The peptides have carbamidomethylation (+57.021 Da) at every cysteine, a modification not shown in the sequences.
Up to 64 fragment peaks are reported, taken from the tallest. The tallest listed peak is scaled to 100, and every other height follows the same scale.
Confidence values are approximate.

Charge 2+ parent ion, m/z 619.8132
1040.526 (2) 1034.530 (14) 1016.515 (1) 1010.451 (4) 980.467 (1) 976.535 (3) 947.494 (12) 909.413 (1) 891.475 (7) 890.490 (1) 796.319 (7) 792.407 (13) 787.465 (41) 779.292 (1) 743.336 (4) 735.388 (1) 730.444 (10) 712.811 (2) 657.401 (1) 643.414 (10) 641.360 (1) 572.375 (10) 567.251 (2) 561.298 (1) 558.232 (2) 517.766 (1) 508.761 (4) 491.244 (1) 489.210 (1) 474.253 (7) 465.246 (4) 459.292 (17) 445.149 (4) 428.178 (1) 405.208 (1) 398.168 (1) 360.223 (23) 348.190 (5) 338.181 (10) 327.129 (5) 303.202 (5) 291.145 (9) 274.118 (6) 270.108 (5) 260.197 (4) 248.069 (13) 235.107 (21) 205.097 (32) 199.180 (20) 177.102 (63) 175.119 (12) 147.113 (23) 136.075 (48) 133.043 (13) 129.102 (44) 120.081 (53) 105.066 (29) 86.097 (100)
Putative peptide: GFSCGSAIVGGVK
Conf.: 99%
Molecular formula: C53H87N15O17S
Intensity explained: 71%
Backbone bonds with an ion: 10 of 12
Observed mass: 1237.612 Da
Residues whose order the peaks leave open: G1-F2, G11-V12
Matched peaks:
86.097  imm(L/I)
120.081  imm(F)
129.102  y1-18
133.043  imm(C(cam))
147.113  y1
177.102  a2
205.097  b2
235.107  internal FS
248.069  internal SC
274.118  b3-18
303.202  y3
360.223  y4
459.292  y5
465.246  y10-18^2+
474.253  y10^2+
508.761  y11-18^2+
517.766  y11^2+
572.375  y6
643.414  y7
730.444  y8
787.465  y9
947.494  y10
1016.515  y11-18
1034.530  y11

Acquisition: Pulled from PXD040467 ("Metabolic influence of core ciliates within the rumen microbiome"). Sample from Bos taurus. Sample details: material: rumen fluid; extract: SDS lysate, in-gel tryptic digest. The proteins underwent trypsin digestion. The data come from Q Exactive HF.